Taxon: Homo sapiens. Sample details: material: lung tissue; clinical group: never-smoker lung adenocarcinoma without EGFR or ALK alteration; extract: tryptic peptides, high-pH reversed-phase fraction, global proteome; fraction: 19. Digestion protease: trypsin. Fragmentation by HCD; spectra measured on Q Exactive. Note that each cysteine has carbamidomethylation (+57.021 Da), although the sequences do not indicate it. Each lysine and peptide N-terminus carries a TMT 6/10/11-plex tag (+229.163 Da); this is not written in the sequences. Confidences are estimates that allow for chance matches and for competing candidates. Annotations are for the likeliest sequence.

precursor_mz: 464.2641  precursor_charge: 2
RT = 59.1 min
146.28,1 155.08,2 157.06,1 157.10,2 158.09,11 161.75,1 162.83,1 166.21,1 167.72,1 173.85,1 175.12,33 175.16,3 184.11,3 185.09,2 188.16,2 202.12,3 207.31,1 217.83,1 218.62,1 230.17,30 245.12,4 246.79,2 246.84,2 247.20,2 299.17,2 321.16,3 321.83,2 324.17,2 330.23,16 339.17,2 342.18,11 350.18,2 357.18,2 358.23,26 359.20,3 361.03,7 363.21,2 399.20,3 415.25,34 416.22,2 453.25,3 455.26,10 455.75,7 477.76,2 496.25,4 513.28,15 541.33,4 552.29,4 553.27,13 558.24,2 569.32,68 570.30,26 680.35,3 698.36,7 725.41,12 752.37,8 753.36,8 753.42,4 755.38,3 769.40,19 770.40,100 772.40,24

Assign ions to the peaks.
569.32 = b4, 415.25 = b2, 175.12 = y1, 230.17 = tag ion, 358.23 = b1, 570.30 = y6, 330.23 = a1, 513.28 = y5, 553.27 = y6-NH3, 342.18 = y3-NH3, 158.09 = y1-NH3, 455.26 = parent-H2O(2+), 455.75 = parent-NH3(2+), 496.25 = y5-NH3, 541.33 = a4, 245.12 = y2-NH3, 399.20 = y4-NH3, 359.20 = y3, 155.08 = int(GP), 185.09 = int(PS), 157.10 = int(PS-CO), 339.17 = int(PGPS), 416.22 = y4

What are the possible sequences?
QGPGPSR
How sure: 99%
Runners-up: n/a